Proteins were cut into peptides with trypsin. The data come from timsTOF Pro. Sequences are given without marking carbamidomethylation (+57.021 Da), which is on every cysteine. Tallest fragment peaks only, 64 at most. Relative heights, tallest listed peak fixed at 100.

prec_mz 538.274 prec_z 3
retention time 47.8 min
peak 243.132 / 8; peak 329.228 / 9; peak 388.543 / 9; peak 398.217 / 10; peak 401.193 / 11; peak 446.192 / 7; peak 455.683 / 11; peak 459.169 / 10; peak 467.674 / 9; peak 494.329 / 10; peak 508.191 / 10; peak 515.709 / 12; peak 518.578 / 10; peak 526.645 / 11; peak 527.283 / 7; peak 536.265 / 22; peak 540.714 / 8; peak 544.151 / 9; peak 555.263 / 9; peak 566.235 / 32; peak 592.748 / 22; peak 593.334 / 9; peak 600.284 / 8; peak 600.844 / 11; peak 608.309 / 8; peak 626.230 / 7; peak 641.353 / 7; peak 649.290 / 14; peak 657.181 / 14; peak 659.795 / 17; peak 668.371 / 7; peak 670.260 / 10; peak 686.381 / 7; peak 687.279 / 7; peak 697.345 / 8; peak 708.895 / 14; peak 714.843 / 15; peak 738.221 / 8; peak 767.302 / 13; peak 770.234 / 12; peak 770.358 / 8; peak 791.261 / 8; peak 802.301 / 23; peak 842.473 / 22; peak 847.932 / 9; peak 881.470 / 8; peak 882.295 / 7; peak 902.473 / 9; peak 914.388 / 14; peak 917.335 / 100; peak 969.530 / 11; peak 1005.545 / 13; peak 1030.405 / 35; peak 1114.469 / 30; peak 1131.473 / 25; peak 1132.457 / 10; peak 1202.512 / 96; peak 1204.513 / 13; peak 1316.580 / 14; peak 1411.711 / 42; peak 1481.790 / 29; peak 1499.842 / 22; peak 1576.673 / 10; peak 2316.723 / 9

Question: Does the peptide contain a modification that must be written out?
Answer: Negative.

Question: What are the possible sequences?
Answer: ALIIATLDDCEHNK - 0.99

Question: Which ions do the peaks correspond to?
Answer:
y3+: 398.217
y7++: 459.169
y8++: 515.709
y9++: 566.235
y10-H2O++: 592.748
y11-H2O++: 649.290
y5-NH3+: 670.260
y5+: 687.279
y12++: 714.843
y6+: 802.301
y7+: 917.335
y8+: 1030.405
y9-NH3+: 1114.469
y9+: 1131.473
y10+: 1202.512

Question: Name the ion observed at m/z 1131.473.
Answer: You are looking at y9+ at m/z 1131.473, which corresponds to the last 9 residues (TLDDCEHNK), charge 1+.